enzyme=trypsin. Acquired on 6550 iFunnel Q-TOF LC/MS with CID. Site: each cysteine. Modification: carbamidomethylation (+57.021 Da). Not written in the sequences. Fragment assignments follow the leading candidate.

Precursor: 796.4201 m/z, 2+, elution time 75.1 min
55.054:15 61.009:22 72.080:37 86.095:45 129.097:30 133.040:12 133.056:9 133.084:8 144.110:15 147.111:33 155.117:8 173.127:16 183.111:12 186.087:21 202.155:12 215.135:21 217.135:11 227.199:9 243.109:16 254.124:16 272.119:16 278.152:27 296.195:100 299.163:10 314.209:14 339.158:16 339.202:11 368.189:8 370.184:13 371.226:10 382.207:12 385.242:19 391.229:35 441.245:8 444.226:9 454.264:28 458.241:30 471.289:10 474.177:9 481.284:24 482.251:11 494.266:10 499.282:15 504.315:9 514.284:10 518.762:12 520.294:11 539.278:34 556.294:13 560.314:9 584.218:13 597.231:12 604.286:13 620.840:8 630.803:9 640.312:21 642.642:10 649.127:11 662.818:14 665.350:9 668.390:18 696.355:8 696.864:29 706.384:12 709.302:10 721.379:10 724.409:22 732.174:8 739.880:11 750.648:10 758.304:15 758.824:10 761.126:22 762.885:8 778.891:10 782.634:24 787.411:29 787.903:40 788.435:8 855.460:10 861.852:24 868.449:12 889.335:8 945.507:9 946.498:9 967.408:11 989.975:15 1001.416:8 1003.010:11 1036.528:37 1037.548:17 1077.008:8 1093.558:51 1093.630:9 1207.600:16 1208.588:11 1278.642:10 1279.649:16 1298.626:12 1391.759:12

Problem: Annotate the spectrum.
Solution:
  72.080 Imm-V
  86.095 Imm-L/I
  147.111 y1+
  173.127 a2+
  183.111 b2-H2O+
  243.109 int ANG
  278.152 y2+
  296.195 b3-H2O+
  314.209 b3+
  385.242 b4+
  444.226 int GCIL
  471.289 a5+
  481.284 b5-H2O+
  499.282 b5+
  504.315 y4+
  518.762 y9++
  539.278 b6-NH3+
  696.355 y13++
  706.384 b8-H2O+
  721.379 y6+
  724.409 b8+
  787.411 parent-H2O++
  787.903 parent-NH3++
  868.449 y7+
  1036.528 y9+
  1093.558 y10+
  1207.600 y11+
  1278.642 y12+
  1279.649 y12+ isotope

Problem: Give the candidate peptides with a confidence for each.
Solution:
1. VTIANGPAFGCILMK | 99%

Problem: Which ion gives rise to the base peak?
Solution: The peak at m/z 296.195 is assigned to b3-H2O+, which represents the first 3 residues (VTI), charge 1+ after loss of water.

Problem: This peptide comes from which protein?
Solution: pyruvate decarboxylase (L484_012030, W9QRW2, Morus notabilis), residues 355 to 369.

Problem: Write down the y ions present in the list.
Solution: y1, y2, y4, y6, y7, y9, y10, y11, y12 and y13.